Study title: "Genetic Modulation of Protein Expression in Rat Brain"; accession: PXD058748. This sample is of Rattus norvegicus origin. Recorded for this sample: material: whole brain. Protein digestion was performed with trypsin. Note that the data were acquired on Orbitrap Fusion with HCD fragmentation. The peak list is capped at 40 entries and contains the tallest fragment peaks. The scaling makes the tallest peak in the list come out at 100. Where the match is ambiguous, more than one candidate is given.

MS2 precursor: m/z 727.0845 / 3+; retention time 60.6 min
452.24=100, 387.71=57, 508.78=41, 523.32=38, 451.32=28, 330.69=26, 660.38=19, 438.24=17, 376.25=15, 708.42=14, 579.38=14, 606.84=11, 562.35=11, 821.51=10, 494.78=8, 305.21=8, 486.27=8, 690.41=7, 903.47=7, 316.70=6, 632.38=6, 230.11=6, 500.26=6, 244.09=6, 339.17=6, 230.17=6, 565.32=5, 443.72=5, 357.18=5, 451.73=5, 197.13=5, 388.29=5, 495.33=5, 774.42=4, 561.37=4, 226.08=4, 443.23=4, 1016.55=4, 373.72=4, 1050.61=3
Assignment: [+304.2071]-AFHNELLTQLEQK[+304.2071] (99%)
Mods: a TMTpro tag on the N-terminus and a TMTpro tag on K13; Precursor error: +1.0 ppm; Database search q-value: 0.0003; From protein: BAR/IMD domain-containing adapter protein 2 (Baiap2, Q6GMN2); Neutral mass: 2178.232 Da
Peak annotations: 226.08 int. NE-H2O; 230.11 int. TQ; 244.09 int. NE; 305.21 tag ion; 330.69 b3 2+; 339.17 int. NEL-H2O; 357.18 int. NEL; 376.25 b1; 387.71 b4 2+; 443.23 b5-H2O 2+; 443.72 b5-NH3 2+; 451.32 y1; 452.24 b5 2+; 495.33 a2; 500.26 b6-NH3 2+; 508.78 b6 2+; 523.32 b2; 561.37 y2-H2O; 562.35 y2-NH3; 565.32 b7 2+; 579.38 y2; 606.84 b8-H2O 2+; 632.38 a3; 660.38 b3; 690.41 y3-H2O; 708.42 y3; 774.42 b4; 821.51 y4; 903.47 b5; 1016.55 b6; 1050.61 y6